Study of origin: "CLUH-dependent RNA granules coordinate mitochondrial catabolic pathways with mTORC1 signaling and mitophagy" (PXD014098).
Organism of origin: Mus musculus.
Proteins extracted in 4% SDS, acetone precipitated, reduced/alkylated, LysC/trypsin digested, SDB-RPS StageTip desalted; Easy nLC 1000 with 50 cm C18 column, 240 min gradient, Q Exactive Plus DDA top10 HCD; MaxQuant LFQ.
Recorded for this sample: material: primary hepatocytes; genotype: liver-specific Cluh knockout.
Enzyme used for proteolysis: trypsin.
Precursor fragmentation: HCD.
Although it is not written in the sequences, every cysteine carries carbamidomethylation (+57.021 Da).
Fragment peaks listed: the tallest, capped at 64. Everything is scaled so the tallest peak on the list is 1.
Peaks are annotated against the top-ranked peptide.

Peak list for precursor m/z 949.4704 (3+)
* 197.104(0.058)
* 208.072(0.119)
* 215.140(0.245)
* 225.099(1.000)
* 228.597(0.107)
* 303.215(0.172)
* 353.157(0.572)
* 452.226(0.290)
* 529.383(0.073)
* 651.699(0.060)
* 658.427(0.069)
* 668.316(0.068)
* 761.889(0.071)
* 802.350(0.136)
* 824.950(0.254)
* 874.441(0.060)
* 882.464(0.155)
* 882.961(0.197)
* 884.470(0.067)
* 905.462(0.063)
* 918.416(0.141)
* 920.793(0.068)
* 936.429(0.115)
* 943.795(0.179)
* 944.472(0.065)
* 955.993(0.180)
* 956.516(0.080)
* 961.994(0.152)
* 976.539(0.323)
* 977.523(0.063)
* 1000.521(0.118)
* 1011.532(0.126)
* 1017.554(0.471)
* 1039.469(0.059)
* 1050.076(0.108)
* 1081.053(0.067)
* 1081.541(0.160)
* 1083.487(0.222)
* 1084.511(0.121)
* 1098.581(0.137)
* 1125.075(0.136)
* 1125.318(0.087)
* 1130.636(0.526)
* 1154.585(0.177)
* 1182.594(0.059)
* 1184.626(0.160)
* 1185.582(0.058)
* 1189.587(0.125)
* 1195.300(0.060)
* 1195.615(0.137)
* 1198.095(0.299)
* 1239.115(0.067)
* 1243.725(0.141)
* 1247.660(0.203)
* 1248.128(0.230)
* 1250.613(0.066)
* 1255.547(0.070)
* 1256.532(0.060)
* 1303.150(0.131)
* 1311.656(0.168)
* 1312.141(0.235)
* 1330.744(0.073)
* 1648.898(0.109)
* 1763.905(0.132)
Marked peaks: 303.22 y(2) +RK; 529.38 y(4) +LI; 658.43 y(5) +E; 1017.55 y(8) +NNM; 1130.64 y(9) +L; 1243.73 y(10) +L; 1330.74 y(11) +S; 1648.90 y(14) +GFN; 824.95 y(14)²⁺; 1763.91 y(15) +N[+0.9840]; 882.46 y(15)²⁺; 955.99 y(16)²⁺ +F; 1081.05 y(18)²⁺ +SY; 1154.59 y(19)²⁺ +F; 1198.10 y(20)²⁺ +S; 1311.66 y(22)²⁺ +QV; 225.10 b(2) +SH; 353.16 b(3) +Q; 452.23 b(4) +V; 936.43 b(8); 1083.49 b(9) +F; 1255.55 b(11) +N[+0.9840]G; 802.35 b(14)²⁺ +FNS; 1000.52 y(8)-NH3; 1189.59 y(20)-NH3²⁺; 1239.12 y(21)-NH3²⁺; 1303.15 y(22)-NH3²⁺; 668.32 b(6)-H2O; 918.42 b(8)-H2O; 197.10 a(2); 943.80 precursor-NH3³⁺; 882.96 y(15)²⁺ iso1
Top hit: SHQVSFSYFN[+0.9840]GFNSLLNNMELIRK - very high, 99%
Mods: deamidation on N10 | Chemical formula: C128H192N34O38S | Theoretical neutral mass: 2845.3857 Da | Error: +1.3 ppm | Bond coverage: 16 of 23 | Protein match: Electrogenic aspartate/glutamate antiporter SLC25A13, mitochondrial (Slc25a13, Q9QXX4) | Taxon: Mus musculus | Precursor neutral mass: 2845.389 Da | Order taken from the database: S1-H2, S7-Y8, F12-N13, N17-M19, R23-K24